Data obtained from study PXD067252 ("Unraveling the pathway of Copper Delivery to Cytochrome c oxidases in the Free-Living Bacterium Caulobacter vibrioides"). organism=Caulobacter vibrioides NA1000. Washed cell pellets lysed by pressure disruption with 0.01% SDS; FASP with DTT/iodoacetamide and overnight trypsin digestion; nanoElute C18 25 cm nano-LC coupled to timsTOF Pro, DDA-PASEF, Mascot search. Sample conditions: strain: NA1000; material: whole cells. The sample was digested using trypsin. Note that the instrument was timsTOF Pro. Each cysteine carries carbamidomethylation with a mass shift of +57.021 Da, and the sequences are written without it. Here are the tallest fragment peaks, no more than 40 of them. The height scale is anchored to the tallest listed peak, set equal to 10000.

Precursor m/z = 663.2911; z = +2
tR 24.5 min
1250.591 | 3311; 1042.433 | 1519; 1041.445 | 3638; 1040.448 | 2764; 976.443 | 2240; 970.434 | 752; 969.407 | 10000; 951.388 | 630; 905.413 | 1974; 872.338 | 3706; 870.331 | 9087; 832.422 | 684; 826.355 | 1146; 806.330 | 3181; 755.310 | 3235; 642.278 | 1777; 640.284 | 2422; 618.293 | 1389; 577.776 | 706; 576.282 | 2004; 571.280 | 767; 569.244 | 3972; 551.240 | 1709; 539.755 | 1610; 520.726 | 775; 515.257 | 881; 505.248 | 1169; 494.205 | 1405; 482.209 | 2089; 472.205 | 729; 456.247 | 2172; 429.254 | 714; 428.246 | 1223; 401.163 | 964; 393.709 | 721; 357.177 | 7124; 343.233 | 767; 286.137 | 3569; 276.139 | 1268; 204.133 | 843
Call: GDIAVDDASMM[Oxidation]KG
Conf.: 65%
Runners-up: GDIAVDDASM[Oxidation]MKG (30%)
Neutral mass: 1324.568 Da
Fragment matches (first sequence):
1250.591 | 3311 = unknown; 1042.433 | 1519 = unknown; 1041.445 | 3638 = unknown; 1040.448 | 2764 = y10; 976.443 | 2240 = y10-CH4SO; 970.434 | 752 = unknown; 969.407 | 10000 = y9; 951.388 | 630 = y9-H2O; 905.413 | 1974 = y9-CH4SO; 872.338 | 3706 = unknown; 870.331 | 9087 = y8; 832.422 | 684 = unknown; 826.355 | 1146 = b9-H2O; 806.330 | 3181 = unknown; 755.310 | 3235 = y7; 642.278 | 1777 = unknown; 640.284 | 2422 = y6; 618.293 | 1389 = unknown; 577.776 | 706 = unknown; 576.282 | 2004 = y6-CH4SO; 571.280 | 767 = b6; 569.244 | 3972 = y5; 551.240 | 1709 = y5-H2O; 539.755 | 1610 = unknown; 520.726 | 775 = y10^2; 515.257 | 881 = unknown; 505.248 | 1169 = y5-CH4SO; 494.205 | 1405 = unknown; 482.209 | 2089 = y4; 472.205 | 729 = unknown; 456.247 | 2172 = b5; 429.254 | 714 = unknown; 428.246 | 1223 = unknown; 401.163 | 964 = unknown; 393.709 | 721 = unknown; 357.177 | 7124 = b4; 343.233 | 767 = unknown; 286.137 | 3569 = b3; 276.139 | 1268 = int. M[Oxidation]K; 204.133 | 843 = y2